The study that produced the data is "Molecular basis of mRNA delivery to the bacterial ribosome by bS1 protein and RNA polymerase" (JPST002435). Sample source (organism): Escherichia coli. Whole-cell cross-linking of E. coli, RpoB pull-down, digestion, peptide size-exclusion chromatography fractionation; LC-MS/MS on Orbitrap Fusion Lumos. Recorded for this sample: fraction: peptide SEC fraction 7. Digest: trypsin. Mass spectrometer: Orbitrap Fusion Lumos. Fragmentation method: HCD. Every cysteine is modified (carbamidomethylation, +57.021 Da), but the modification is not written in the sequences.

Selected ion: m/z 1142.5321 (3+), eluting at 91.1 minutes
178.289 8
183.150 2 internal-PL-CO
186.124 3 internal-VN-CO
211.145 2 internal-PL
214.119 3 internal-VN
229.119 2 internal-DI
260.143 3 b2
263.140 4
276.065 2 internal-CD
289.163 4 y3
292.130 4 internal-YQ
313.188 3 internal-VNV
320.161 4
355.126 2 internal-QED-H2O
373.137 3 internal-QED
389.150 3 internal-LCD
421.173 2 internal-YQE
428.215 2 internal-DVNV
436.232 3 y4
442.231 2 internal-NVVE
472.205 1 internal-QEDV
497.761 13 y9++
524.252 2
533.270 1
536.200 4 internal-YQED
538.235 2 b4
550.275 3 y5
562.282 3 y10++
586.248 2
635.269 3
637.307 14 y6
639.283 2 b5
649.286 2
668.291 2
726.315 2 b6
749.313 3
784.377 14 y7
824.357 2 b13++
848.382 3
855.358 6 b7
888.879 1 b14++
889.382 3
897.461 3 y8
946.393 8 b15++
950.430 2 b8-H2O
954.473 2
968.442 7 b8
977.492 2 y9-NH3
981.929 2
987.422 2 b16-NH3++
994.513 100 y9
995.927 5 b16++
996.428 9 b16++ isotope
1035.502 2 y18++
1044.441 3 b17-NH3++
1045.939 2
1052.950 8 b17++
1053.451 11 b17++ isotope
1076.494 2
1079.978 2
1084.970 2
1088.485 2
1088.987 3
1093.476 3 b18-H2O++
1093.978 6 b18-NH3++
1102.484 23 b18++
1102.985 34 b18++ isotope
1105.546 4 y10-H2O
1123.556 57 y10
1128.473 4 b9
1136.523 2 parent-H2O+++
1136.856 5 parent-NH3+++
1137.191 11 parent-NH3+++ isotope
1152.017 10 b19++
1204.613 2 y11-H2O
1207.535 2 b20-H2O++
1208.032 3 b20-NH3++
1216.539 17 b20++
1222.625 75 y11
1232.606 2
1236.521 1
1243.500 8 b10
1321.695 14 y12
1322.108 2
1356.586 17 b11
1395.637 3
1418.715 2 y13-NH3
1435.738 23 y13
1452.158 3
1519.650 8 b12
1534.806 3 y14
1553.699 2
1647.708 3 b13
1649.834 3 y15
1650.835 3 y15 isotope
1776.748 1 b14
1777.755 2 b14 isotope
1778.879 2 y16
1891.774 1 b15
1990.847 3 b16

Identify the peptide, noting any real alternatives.
  MKYDTSELCDIYQEDVNVVEPLFSNFGGR [very strong]

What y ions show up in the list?
y3, y4, y5, y6, y7, y8, y9, y10, y11, y12, y13, y14, y15, y16 and y18.

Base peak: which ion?
The peak at m/z 994.513 is y9: the last 9 residues (PLFSNFGGR), charge 1+.

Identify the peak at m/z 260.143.
Ion b2 is the peak at m/z 260.143: the first 2 residues (MK), charge 1+.